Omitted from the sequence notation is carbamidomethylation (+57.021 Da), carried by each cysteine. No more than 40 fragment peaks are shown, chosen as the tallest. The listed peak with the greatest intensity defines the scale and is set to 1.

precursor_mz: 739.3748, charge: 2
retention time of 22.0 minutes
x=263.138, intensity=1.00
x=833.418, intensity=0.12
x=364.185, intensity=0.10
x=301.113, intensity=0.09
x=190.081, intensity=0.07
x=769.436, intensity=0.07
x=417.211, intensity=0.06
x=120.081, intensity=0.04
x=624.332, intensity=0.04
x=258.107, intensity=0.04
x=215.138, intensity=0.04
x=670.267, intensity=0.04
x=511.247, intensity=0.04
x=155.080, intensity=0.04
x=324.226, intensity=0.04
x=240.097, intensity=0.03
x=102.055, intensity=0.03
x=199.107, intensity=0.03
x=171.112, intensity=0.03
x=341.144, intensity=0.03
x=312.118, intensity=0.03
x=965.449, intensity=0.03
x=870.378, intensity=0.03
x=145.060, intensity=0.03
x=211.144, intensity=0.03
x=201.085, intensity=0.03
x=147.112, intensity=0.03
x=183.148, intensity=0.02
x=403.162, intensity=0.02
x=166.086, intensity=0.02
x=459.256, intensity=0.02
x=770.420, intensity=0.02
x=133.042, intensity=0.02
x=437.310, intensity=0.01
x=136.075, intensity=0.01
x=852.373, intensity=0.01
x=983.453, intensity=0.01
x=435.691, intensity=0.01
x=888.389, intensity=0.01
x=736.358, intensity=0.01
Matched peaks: [(166.086, "y1"), (263.138, "y2"), (364.185, "y3"), (201.085, "b2"), (888.389, "b8"), (459.256, "y4-H2O"), (312.118, "b3-H2O"), (670.267, "b6-H2O"), (870.378, "b8-H2O"), (102.055, "a1"), (171.112, "TP-CO internal"), (199.107, "TP internal"), (215.138, "TL internal"), (240.097, "EQ-H2O internal"), (258.107, "EQ internal"), (120.081, "immonium F")]
Ranked matches:
1) EAEQETVTLLTPF | fairly confident, 85%
Modifications: none; Formula: C66H104N14O24; Theoretical neutral mass: 1476.7348 Da; Matched intensity: 64%; Taxon: Dictyostelium discoideum; Observed mass: 1476.735 Da

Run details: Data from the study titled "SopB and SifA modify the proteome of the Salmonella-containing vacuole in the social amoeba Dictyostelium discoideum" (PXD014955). Organisms in this study: Dictyostelium discoideum and Salmonella enterica subsp. enterica serovar Typhimurium str. 14028S. Sample details: fraction: gel slice 7. The sample was digested using trypsin. Instrument: Q Exactive; fragmentation: HCD.